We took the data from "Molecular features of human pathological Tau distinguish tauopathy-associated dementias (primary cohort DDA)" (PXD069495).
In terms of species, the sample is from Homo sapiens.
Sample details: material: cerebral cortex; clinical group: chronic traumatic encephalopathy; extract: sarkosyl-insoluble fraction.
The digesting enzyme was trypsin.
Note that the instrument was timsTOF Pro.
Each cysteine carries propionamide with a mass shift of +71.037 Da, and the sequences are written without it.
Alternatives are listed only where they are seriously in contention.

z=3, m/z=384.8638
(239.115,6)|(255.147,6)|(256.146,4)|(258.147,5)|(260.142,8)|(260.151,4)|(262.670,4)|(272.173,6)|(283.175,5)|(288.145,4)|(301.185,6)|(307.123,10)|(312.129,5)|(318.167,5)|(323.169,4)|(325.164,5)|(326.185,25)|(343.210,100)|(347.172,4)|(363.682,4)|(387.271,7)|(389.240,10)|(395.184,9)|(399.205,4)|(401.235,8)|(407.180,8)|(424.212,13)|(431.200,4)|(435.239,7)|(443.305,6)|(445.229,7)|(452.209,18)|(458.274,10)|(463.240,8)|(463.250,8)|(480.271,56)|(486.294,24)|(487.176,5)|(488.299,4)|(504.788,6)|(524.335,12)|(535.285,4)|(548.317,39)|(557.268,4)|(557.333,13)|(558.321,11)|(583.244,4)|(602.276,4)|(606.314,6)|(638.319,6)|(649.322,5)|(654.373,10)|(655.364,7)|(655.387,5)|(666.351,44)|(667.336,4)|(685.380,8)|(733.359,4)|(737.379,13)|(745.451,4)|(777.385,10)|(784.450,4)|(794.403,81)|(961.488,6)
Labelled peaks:
- 343.210: y3
- 480.271: y4
- 666.351: y5
- 737.379: y6
- 794.403: y7
- 326.185: y3-NH3
- 463.240: y4-NH3
- 649.322: y5-NH3
- 325.164: y5-NH3(2+)
- 777.385: y7-NH3
- 395.184: AWH internal
- 452.209: GAWH internal
Interpretation: ACIGAWHPAR
Confidence: firm, 99%
Modified residues: only the fixed ones
Termini: one end was not made by the enzyme
Stretches of unproven order: A1-I3, P8-R10